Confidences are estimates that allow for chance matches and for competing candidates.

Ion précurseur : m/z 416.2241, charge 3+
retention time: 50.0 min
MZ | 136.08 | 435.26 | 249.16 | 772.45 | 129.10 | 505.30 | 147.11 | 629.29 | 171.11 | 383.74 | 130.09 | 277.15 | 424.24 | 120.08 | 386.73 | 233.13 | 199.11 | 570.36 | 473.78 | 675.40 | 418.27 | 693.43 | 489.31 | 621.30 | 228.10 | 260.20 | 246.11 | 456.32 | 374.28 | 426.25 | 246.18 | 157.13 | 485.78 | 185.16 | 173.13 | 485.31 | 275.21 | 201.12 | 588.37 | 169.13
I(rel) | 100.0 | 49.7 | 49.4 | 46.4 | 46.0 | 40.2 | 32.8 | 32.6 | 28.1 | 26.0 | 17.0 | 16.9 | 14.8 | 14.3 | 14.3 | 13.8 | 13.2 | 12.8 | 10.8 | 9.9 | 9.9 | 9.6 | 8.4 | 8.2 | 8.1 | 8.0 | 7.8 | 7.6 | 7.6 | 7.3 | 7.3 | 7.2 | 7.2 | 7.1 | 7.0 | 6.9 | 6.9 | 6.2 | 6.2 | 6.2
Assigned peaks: 129.10 y1-H2O, 130.09 y1-NH3, 147.11 y1, 201.12 y4-NH3(2+), 260.20 y2, 418.27 y4, 505.30 y5, 629.29 b6
Sequence: DKGVNDLSSALK (confidence 90%)
Modified residues: none | Molecular formula: C52H91N15O20 | Calculated mass: 1245.6565 Da | Precursor error: -4.8 ppm | Intensity explained: 26% | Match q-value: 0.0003 | Precursor neutral mass: 1245.650 Da
Another precursor seems to contribute: YLTPPSVDVKK, 3+, precursor 416.24. Ions: 275.21 y2, 277.15 b2, 374.28 y3, 588.37 y5, 675.40 y6, 772.45 y7

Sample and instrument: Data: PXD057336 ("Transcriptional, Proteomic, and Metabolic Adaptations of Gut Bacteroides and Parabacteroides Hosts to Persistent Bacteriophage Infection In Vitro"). Digestion protease: trypsin. The instrument was Orbitrap Exploris 480, and the fragmentation method was HCD.